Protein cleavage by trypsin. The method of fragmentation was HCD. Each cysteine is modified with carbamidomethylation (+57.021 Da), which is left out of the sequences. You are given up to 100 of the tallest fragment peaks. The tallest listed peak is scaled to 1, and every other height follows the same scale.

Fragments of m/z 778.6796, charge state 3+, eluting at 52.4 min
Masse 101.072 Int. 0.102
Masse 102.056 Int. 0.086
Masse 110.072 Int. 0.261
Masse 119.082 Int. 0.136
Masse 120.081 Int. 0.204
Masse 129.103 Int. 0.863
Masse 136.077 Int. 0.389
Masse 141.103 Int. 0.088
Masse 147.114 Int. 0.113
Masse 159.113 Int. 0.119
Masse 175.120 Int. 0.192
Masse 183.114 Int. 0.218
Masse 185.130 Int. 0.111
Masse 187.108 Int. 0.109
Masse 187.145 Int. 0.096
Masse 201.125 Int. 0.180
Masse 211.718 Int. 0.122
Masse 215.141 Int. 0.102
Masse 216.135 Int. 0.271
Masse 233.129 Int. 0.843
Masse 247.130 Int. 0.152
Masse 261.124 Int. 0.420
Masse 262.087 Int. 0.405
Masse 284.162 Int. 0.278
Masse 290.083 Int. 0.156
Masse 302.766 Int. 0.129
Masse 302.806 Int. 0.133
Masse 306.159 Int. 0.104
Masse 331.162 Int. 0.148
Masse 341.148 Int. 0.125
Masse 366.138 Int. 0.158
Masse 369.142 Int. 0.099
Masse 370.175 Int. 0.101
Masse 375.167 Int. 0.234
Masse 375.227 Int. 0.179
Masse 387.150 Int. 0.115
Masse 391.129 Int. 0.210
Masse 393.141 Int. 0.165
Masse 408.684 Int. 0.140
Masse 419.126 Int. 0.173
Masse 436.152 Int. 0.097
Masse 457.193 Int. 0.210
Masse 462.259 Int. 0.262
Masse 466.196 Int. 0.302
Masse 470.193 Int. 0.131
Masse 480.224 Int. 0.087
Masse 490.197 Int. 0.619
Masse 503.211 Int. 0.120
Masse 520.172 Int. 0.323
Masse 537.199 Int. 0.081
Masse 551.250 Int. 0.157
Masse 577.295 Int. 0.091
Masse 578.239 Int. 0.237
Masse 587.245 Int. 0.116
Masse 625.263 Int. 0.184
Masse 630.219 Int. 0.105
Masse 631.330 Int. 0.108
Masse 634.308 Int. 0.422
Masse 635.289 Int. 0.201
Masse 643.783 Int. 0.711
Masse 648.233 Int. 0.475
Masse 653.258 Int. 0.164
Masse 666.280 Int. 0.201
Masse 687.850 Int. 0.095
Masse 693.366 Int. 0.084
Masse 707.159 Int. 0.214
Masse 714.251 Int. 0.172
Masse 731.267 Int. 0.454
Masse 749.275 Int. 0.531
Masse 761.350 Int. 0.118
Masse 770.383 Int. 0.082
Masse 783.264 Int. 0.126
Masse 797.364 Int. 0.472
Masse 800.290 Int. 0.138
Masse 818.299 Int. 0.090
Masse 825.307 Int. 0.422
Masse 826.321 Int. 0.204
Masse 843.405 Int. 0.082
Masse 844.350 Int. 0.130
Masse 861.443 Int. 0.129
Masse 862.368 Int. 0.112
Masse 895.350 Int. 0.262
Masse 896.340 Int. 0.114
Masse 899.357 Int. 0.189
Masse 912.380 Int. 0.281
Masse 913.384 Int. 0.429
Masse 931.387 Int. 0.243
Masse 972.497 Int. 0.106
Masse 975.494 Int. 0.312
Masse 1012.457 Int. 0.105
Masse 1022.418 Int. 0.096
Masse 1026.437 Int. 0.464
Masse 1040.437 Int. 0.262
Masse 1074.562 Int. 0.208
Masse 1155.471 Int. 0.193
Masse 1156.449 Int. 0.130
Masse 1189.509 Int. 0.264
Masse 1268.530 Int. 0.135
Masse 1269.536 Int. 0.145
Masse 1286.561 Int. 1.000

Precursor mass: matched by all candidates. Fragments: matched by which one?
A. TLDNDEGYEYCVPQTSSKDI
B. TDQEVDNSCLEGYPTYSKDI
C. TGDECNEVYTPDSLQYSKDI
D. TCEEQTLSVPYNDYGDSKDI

Selected: D, TCEEQTLSVPYNDYGDSKDI. Matched b and y ion counts: 4 for A, 3 for B, 3 for C and 15 for D.

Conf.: secure
Peak labels:
* 101.072 = Imm-Q
* 102.056 = Imm-E
* 136.077 = Imm-Y
* 247.130 = y2
* 262.087 = b2
* 284.162 = int SVP
* 331.162 = int DSK
* 369.142 = int EEQ-H2O
* 375.167 = int PYN
* 375.227 = y3
* 387.150 = int EEQ
* 391.129 = b3
* 393.141 = int YND
* 419.126 = int CEE
* 462.259 = y4
* 490.197 = int PYND
* 520.172 = b4
* 630.219 = b5-H2O
* 634.308 = y6
* 643.783 = y11 2+
* 648.233 = b5
* 653.258 = int PYNDY
* 731.267 = b6-H2O
* 749.275 = b6
* 797.364 = y7
* 844.350 = b7-H2O
* 862.368 = b7
* 931.387 = b8-H2O
* 1026.437 = y9
* 1189.509 = y10
* 1269.536 = y11-NH3
* 1286.561 = y11